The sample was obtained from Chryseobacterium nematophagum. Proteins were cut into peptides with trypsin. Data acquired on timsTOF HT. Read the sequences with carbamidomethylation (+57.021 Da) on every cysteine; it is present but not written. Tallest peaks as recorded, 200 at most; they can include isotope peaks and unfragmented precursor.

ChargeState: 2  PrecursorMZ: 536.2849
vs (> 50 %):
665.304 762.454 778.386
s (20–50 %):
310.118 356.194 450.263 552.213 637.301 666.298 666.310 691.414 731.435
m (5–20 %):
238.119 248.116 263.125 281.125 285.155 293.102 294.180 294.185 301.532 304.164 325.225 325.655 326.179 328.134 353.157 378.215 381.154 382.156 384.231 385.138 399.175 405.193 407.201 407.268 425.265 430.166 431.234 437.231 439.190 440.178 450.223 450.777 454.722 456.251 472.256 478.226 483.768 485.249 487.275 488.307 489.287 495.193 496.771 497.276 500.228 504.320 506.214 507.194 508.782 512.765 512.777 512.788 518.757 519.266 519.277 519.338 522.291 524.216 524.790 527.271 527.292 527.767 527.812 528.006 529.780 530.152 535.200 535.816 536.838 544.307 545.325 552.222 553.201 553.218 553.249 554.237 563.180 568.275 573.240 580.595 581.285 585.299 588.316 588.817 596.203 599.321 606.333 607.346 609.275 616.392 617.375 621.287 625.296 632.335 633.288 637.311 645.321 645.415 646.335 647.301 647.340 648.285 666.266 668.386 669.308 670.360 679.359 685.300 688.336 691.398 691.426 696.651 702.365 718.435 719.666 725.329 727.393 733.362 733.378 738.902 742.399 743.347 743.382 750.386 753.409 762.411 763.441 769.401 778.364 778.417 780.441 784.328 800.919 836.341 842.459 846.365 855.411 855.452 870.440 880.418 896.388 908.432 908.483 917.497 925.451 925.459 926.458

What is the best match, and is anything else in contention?
GDHAGNLIFK [99%]

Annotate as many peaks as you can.
- b7, 665.304
- y7, 762.454
- b8, 778.386
- y8^2+, 450.263
- y6, 691.414
- b7 13C, 666.310
- internal-AGNL, 356.194
- b6, 552.213
- b3, 310.118
- b6 13C, 553.218
- a7, 637.311
- b4, 381.154
- b7-H2O, 647.301
- y2, 294.180
- b7-NH3, 648.285
- b9, 925.451
- b9 13C, 926.458
- b9-NH3^2+, 454.722
- a4, 353.157
- prec-H2O^2+, 527.271
- b4 13C, 382.156
- internal-GNL, 285.155
- b9-NH3, 908.432
- y3, 407.268
- y5-NH3, 617.375

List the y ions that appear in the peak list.
y2, y3, y6, y7 and y8.

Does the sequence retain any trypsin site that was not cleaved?
No, none.